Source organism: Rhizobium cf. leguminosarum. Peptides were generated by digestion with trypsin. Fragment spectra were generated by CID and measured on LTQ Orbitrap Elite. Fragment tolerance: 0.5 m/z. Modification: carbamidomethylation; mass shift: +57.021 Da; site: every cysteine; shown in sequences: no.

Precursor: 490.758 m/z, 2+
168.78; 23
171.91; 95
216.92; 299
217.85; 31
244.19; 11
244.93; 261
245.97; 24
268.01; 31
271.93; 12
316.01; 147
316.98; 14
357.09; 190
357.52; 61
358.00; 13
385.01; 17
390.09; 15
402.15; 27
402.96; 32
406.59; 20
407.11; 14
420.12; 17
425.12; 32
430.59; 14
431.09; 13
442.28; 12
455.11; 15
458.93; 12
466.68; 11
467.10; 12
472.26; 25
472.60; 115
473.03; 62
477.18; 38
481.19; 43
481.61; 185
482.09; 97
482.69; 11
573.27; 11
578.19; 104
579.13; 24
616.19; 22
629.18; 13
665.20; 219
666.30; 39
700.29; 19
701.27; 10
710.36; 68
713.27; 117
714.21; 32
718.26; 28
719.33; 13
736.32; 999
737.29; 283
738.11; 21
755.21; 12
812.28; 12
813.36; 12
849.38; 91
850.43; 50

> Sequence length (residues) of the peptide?
A total of 10 residues.

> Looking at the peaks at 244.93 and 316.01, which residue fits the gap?
The step is 71.08; alanine (A) has residue mass 71.04 and matches it.

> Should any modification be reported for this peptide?
The answer is no.

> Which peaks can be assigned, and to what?
477.18 (y5); 578.19 (y6 +T); 665.20 (y7 +S); 736.32 (y8 +A); 849.38 (y9 +L); 425.12 (y9++); 244.93 (b2 +ML); 316.01 (b3 +A); 402.96 (b4 +S); 718.26 (y8-H2O); 216.92 (a2); 481.61 (p-H2O++); 579.13 (y6 iso1); 666.30 (y7 iso1); 719.33 (y8-H2O iso1); 737.29 (y8 iso1); 850.43 (y9 iso1)

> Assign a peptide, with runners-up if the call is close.
MLASTSATAK
Match confidence: 0.99
Other possibilities: none close